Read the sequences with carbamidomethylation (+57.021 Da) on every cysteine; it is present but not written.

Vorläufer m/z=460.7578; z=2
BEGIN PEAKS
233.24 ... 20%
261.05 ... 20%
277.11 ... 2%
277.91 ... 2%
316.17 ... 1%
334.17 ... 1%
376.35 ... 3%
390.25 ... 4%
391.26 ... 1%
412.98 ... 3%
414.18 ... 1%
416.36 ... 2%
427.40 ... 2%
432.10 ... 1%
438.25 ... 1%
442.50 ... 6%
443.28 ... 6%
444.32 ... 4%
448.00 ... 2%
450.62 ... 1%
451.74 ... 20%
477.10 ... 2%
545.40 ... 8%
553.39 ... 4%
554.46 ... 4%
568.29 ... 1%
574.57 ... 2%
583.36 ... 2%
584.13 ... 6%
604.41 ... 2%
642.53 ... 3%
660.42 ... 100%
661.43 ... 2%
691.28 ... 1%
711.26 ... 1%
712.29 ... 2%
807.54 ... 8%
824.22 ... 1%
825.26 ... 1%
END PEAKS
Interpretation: LFDTPLSK
Confidence in the match: near certain, 99%
Modifications: none; Calculated mass: 919.5015 Da; Bond coverage: 3 of 7; Neutral mass: 919.501 Da
Peak labels:
m/z 545.40: y5
m/z 660.42: y6
m/z 807.54: y7
m/z 261.05: b2
m/z 376.35: b3
m/z 642.53: y6-18
m/z 233.24: a2
m/z 451.74: precursor-18^2
m/z 661.43: y6 13C

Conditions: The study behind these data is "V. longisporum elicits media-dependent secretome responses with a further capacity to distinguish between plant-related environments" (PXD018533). The origin of the sample is Verticillium longisporum. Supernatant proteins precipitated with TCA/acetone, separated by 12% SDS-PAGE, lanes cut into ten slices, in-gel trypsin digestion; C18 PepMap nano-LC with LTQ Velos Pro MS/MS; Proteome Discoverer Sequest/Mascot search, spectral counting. Recorded for this sample: strain: Vl43; material: culture supernatant (exoproteome); medium: simulated xylem medium; time: 4 days in test medium after 4 days pre-culture. Cleavage enzyme: trypsin. MS instrument: LTQ Orbitrap Velos | fragmentation: CID. MS2 resolution: low (0.5 m/z tolerance).